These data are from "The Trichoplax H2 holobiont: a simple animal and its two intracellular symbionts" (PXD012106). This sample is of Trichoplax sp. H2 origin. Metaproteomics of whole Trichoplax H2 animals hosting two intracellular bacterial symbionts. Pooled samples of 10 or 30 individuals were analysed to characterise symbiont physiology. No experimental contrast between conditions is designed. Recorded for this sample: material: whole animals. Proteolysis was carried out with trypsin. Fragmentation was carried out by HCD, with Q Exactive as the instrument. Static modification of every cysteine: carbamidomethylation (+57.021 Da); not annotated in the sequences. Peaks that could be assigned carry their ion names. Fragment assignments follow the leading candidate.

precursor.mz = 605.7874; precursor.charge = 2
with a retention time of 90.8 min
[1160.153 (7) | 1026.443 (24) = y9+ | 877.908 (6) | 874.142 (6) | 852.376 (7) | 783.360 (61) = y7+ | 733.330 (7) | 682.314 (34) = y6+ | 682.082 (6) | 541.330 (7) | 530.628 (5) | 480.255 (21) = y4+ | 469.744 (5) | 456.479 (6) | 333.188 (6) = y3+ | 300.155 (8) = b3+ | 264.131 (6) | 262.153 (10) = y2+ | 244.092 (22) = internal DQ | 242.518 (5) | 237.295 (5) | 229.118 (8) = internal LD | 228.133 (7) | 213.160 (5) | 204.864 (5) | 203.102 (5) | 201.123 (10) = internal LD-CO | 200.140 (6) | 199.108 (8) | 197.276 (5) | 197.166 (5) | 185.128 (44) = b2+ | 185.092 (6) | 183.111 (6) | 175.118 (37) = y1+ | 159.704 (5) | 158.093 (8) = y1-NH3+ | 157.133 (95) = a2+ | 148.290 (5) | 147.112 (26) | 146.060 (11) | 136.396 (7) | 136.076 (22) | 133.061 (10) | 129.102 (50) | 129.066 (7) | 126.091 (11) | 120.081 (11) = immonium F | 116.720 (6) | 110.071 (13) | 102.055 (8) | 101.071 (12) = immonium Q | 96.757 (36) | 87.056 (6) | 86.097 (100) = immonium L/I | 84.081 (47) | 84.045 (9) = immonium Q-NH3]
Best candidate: ALDQTSDFASR [confident]
Calculated monoisotopic mass: 1209.5626 Da | Mass error: -1.9 ppm | Explained intensity: 56% | Backbone bonds with an ion: 8 of 10 | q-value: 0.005 | From protein: Histidine kinase/HSP90-like ATPase domain-containing protein (TRIADDRAFT_64388, B3SC78) | Order not fixed by the main ion series: A1-L2, S6-D7